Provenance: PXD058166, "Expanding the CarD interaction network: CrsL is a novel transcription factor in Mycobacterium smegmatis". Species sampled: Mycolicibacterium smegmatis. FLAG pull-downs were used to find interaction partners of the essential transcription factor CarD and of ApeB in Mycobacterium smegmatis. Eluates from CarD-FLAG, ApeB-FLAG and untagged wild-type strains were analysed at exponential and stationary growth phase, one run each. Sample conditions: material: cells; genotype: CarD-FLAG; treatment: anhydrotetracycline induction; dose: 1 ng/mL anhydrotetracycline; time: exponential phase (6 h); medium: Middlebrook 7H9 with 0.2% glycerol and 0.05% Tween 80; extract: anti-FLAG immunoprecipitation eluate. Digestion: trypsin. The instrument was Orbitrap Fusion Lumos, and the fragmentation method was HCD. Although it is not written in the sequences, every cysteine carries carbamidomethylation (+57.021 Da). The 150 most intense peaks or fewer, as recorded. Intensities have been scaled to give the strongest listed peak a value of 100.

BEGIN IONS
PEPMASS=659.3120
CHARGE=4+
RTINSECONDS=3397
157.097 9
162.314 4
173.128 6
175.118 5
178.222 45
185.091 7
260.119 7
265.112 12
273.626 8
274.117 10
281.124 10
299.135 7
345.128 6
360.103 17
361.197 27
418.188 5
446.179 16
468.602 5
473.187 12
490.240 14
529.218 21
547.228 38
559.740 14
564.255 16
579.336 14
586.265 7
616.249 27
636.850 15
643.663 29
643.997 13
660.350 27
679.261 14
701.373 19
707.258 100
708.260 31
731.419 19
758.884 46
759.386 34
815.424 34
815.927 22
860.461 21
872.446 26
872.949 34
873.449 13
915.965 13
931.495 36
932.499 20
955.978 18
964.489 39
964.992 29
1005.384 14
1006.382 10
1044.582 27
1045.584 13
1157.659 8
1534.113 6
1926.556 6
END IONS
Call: RCETCPSNLDEDLLAELKEWR - 0.99
Modified residues: only the fixed ones
Molecular formula: C110H176N32O39S2
Monoisotopic mass: 2633.2214 Da
Cleavages seen: 17 of 20
Residues the ladder does not order: R1-E3, L17-K18
Matched peaks:
y1 175.118
y2 361.197
y3 490.240
y5 731.419
y6 860.461
y7 931.495
y8 1044.582
y9 1157.659
y9(2+) 579.336
y10(2+) 636.850
y11(2+) 701.373
y12(2+) 758.884
y13(2+) 815.424
y14(2+) 872.446
y15(2+) 915.965
y16(2+) 964.489
b3 446.179
b4 547.228
b4(2+) 274.117
b5 707.258
b8 1005.384
b9(2+) 559.740
y16-NH3(2+) 955.978
b4-H2O 529.218
b4-H2O(2+) 265.112
b5-H2O(2+) 345.128
a3 418.188
a5 679.261
internal-PS-CO 157.097
internal-PS 185.091
internal-PSN-H2O 281.124
internal-PSN 299.135
internal-DED 360.103
internal-LDED 473.187
b5 iso1 708.260
y12(2+) iso1 759.386
y13(2+) iso1 815.927
y14(2+) iso1 872.949
y14(2+) iso2 873.449
y7 iso1 932.499
y16(2+) iso1 964.992
b8 iso1 1006.382
y8 iso1 1045.584